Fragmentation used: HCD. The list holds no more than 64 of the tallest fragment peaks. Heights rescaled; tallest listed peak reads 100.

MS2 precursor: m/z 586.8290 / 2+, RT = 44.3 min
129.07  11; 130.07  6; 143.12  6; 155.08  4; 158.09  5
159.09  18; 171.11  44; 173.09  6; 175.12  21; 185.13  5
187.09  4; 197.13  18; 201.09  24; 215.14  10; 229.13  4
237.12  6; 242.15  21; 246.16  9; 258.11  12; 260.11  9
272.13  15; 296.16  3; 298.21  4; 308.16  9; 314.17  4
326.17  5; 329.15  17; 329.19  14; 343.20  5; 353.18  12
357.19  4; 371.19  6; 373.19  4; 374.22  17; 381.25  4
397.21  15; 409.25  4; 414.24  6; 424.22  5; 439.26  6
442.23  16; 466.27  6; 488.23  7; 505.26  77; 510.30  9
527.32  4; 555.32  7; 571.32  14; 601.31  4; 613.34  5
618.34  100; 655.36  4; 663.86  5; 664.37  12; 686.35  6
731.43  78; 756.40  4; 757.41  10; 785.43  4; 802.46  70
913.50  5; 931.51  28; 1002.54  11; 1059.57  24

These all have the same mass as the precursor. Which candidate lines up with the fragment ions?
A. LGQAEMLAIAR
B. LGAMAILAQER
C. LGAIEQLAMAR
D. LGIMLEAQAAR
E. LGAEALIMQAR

E = LGAEALIMQAR. How many b and y ions does each candidate match? 5 for A, 7 for B, 7 for C, 5 for D and 15 for E.

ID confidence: 0.99
Marked peaks: int. GA = 129.07; a2 = 143.12; y1-NH3 = 158.09; b2 = 171.11; int. AE-CO = 173.09; y1 = 175.12; int. AL = 185.13; int. AE = 201.09; y2-NH3 = 229.13; b3 = 242.15; y2 = 246.16; int. GAE = 258.11; int. MQ = 260.11; int. AEA = 272.13; int. EAL-H2O = 296.16; int. ALI = 298.21; int. EAL = 314.17; int. GAEA = 329.15; a4 = 343.20; b4-H2O = 353.18; y3-NH3 = 357.19; b4 = 371.19; int. IMQ = 373.19; y3 = 374.22; a5 = 414.24; b5-H2O = 424.22; b5 = 442.23; y4-NH3 = 488.23; y4 = 505.26; a6 = 527.32; b6 = 555.32; y5 = 618.34; y6 = 731.43; y7-NH3 = 785.43; y7 = 802.46; y8-H2O = 913.50; y8 = 931.51; y9 = 1002.54; y10 = 1059.57